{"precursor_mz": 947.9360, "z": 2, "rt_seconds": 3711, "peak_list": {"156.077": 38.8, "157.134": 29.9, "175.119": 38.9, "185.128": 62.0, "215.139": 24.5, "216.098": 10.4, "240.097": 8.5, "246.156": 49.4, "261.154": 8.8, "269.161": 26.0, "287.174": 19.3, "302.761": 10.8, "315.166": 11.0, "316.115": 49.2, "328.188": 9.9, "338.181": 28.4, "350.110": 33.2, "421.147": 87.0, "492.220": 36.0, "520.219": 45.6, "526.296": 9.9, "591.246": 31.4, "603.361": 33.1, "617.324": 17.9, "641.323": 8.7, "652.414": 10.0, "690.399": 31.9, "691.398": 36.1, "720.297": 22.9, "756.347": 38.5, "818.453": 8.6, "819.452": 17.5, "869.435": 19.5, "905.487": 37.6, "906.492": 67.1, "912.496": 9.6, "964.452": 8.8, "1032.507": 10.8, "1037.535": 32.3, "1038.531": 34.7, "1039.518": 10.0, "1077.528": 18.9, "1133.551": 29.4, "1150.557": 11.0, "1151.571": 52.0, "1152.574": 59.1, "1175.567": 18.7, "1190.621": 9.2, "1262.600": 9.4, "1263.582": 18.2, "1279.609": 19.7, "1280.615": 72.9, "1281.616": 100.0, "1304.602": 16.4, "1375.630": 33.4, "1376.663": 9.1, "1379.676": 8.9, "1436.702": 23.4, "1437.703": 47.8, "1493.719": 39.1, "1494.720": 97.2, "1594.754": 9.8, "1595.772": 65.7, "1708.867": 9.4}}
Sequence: HN(-nh3)DAVAEMAEQVDQLNK - 40%; else something unlisted - 60%
Fragment annotation: y(2) (261.154); y(5) (617.324); y(10) (1175.567); y(11) (1304.602); y(12) (1375.630); b(3) (350.110); b(4) (421.147); b(5) (520.219); b(6) (591.246); b(7) (720.297); a(5) (492.220)

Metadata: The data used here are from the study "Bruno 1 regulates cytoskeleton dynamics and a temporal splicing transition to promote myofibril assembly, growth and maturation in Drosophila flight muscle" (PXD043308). Species sampled: Drosophila melanogaster. Sample conditions: material: flight muscle. Digestion protease: trypsin. Instrument: Q Exactive HF; fragmentation: HCD.